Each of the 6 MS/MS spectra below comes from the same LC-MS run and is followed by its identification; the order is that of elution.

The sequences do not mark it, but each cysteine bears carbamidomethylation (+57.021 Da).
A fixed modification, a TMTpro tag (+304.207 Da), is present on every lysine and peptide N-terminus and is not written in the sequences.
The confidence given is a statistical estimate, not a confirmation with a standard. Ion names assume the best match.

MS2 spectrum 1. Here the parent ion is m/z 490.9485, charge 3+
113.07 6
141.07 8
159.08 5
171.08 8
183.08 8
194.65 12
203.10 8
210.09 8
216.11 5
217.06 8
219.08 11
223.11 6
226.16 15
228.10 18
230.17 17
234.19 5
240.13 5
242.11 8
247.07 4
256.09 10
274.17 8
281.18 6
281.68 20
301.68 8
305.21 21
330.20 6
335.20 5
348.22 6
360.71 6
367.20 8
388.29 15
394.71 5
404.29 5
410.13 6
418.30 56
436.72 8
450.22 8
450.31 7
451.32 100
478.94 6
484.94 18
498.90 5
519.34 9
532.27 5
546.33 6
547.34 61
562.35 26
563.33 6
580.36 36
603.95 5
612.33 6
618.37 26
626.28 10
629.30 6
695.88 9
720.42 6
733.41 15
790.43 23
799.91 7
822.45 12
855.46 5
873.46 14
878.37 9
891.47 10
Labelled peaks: y1 +K 451.32 | y1(2+) 226.16 | y2 +E 580.36 | b1 +L 418.30 | b2 +E 547.34 | b3 +A 618.37 | b4 +D 733.41 | b5 +G 790.43 | b6 +T 891.47 | y2-18 562.35 | y2-17 563.33 | y2-18(2+) 281.68 | y4-18 720.42 | y4-18(2+) 360.71 | b6-18 873.46 | a2 519.34 | p-18(3+) 484.94 | internal-GT-18 141.07 | internal-GT 159.08 | whole tag 305.21
Best match: LEADGTEK, 0.99
Precursor mass error: +1.0 ppm
Order taken from the database: none

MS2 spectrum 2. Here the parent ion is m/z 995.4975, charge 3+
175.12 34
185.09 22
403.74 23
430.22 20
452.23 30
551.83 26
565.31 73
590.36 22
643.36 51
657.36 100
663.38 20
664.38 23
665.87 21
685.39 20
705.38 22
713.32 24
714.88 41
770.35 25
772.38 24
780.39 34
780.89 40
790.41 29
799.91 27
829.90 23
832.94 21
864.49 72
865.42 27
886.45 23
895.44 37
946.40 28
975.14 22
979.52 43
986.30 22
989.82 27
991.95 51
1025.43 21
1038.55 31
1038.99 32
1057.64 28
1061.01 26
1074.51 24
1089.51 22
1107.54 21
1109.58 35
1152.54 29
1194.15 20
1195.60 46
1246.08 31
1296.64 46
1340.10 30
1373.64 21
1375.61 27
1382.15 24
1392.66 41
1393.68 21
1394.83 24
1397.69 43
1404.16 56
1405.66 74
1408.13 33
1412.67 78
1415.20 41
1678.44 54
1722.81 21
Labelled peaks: y1 +R 175.12 | y3 +YN 452.23 | y4 +L 565.31 | y5 +V 664.38 | y7 +SL 864.49 | y8 +D 979.52 | y10 +SE 1195.60 | y11 +T 1296.64 | y12 +T 1397.69 | b2 +ER 590.36 | b9(2+) 657.36 | b13(2+) 895.44 | b16(2+) +SED 1061.01 | b22(2+) 1405.66 | y13-18(2+) 770.35 | b10-18(2+) 705.38 | b13-18(2+) 886.45 | b18-17(2+) 1152.54 | p-17(3+) 989.82
Best match: ERPTPSLNNNCTTSEDSLVLYNR, 0.99
Precursor mass error: +2.6 ppm
Order taken from the database: E1-R2, P3-N9, N10-C11, S14-E15, S17-L18, Y21-N22

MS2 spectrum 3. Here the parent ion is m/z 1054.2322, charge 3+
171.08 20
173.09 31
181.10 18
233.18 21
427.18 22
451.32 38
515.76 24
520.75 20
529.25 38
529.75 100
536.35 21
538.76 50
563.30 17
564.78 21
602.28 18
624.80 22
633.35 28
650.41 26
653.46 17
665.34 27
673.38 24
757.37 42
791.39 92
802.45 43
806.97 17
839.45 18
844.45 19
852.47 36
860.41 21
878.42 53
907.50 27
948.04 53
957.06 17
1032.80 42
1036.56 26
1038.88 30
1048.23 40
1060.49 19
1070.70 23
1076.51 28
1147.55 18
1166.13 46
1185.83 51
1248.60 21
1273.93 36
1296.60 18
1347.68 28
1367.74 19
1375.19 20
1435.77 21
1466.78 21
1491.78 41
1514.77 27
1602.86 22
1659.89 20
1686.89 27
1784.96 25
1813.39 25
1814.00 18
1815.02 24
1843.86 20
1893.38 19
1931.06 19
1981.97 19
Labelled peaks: y1 +K 451.32 | y4(2+) +TSK 536.35 | y6(2+) +DI 650.41 | y11 1814.00 | y11(2+) 907.50 | y12(2+) +V 957.06 | b4 791.39 | b5 +S 878.42 | b7 +PT 1076.51 | b8 +A 1147.55 | b9 +T 1248.60 | b10 +V 1347.68 | y12-18(2+) 948.04 | b5-18 860.41 | b15-18 1843.86 | p-18(3+) 1048.23
Best match: NNEESPTATVAEQGEDITSKK, 0.90
Precursor mass error: +1.0 ppm
Order taken from the database: N1-E4, P6-T7, A11-E15, D16-I17, T18-K20

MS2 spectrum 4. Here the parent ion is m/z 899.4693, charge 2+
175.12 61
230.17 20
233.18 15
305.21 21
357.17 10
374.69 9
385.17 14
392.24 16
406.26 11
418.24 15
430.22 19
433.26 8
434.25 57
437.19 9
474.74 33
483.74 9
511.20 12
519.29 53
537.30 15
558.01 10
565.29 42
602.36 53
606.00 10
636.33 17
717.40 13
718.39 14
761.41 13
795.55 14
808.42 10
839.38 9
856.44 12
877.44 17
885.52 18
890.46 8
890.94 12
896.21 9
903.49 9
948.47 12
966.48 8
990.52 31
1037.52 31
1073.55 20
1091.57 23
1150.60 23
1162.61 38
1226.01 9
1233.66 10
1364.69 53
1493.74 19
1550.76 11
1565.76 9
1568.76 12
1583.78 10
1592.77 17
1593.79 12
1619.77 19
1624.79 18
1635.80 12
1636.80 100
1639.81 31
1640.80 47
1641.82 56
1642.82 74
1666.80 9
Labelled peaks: y1 +R 175.12 | y4 +ATA 418.24 | y5 +T 519.29 | y7 +IE 761.41 | y9 +AA 903.49 | y10 +S 990.52 | y11 +T 1091.57 | y12 +A 1162.61 | y14 +MA 1364.69 | b1 +E 434.25 | b2 +M 565.29 | b3 +A 636.33 | b5 +AT 808.42 | b7 +SA 966.48 | b8 +A 1037.52 | b9 +I 1150.60 | y11-18 1073.55 | b6-18 877.44 | b7-18 948.47 | a1 406.26 | a2 537.30 | p-18(2+) 890.46 | p-17(2+) 890.94 | whole tag 305.21
Best match: EMAATSAAIETATAR, 0.99
Precursor mass error: -1.3 ppm
Order taken from the database: A12-A14

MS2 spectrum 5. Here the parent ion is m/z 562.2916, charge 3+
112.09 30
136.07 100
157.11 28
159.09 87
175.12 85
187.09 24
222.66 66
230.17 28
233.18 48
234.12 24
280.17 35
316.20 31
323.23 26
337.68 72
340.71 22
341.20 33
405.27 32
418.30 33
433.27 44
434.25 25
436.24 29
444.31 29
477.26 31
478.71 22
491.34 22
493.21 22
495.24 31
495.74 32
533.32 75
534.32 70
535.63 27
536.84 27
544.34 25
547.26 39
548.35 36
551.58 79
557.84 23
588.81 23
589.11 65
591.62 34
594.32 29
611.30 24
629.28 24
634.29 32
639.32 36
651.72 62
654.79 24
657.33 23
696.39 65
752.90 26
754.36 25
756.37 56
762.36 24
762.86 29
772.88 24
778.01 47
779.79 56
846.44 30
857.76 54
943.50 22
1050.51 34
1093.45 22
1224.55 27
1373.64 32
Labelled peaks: y1 +R 175.12 | y3 +LR 444.31 | y3(2+) 222.66 | y4(2+) +D 280.17 | y5(2+) +D 337.68 | y7(2+) +WE 495.24 | y9(2+) +DY 634.29 | b1 +L 418.30 | b2 +D 533.32 | b3 +Y 696.39 | y1-18 157.11 | y5-17 657.33 | imm. R-17 112.09 | imm. Y 136.07 | imm. W 159.09 | y7(2+) iso1 495.74
Best match: LDYWEDDLRR, 0.99
Precursor mass error: -0.7 ppm
Order taken from the database: W4-E5, L8-R9

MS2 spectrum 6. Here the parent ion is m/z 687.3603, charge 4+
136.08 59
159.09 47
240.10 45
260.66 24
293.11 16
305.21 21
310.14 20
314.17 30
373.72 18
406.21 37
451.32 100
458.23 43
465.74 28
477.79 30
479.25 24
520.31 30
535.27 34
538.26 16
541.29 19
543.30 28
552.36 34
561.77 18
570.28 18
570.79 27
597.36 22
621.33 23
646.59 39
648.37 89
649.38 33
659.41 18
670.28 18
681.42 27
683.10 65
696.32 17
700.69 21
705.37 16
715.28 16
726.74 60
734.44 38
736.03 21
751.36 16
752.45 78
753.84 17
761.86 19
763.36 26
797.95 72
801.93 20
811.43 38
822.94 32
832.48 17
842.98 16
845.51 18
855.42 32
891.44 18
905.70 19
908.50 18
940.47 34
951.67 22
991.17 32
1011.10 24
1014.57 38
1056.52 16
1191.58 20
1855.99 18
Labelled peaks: y1 +K 451.32 | y2 +T 552.36 | y3 +E 681.42 | y4 +A 752.45 | b2 +SQ 520.31 | b3 +Q 648.37 | b4 +Y 811.43 | b5 +E 940.47 | y4-18 734.44 | p-17(4+) 683.10 | internal-AEL 314.17 | imm. Y 136.08 | imm. W 159.09 | whole tag 305.21
Best match: SQQYEQAADAELAWVAETK, 0.90
Precursor mass error: +0.5 ppm
Order taken from the database: S1-Q2, Q6-V15

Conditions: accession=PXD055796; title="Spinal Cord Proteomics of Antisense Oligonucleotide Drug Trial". The sample under study is from Homo sapiens. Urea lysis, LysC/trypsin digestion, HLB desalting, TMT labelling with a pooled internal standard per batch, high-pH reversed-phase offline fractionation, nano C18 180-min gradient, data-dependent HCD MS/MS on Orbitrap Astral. Experimental condition: run type: fraction series; material: spinal cord tissue; extract: high-pH reversed-phase peptide fraction; fraction: 57. The sample was digested using trypsin. The measurements used Orbitrap Astral as the mass spectrometer and HCD for fragmentation.